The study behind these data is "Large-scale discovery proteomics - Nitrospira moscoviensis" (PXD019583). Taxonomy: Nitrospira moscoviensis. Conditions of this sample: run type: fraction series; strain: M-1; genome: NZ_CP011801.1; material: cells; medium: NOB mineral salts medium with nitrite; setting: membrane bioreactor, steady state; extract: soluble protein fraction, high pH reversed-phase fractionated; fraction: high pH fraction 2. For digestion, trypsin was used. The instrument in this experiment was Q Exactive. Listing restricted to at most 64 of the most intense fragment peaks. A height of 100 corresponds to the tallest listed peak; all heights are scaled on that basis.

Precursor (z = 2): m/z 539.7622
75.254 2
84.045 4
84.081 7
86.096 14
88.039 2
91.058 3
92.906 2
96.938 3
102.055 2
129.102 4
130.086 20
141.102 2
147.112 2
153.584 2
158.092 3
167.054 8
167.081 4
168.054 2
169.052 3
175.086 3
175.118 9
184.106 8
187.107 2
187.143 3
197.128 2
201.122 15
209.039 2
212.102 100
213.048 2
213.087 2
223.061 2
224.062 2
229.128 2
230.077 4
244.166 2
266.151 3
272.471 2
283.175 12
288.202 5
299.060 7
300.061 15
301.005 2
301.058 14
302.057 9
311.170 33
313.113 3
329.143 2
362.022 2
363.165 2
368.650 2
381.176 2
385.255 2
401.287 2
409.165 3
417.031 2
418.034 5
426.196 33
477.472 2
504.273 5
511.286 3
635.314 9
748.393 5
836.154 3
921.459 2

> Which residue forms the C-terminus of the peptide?
Residue: arginine (R).

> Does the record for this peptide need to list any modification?
No reportable modification.

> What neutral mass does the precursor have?
Result 1077.510 Da; calc: (m/z − 1.00728) × 2.

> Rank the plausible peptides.
DNTLMSELR
Probability correct: 99%
Not ruled out: none found

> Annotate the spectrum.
{"immonium E-H2O": 84.045, "immonium L/I": 86.096, "a1": 88.039, "immonium E": 102.055, "y1-NH3": 158.092, "y1": 175.118, "b2-NH3": 213.048, "b2": 230.077, "y2": 288.202, "b3-H2O": 313.113, "b4-H2O": 426.196, "y4": 504.273, "y5": 635.314, "y6": 748.393}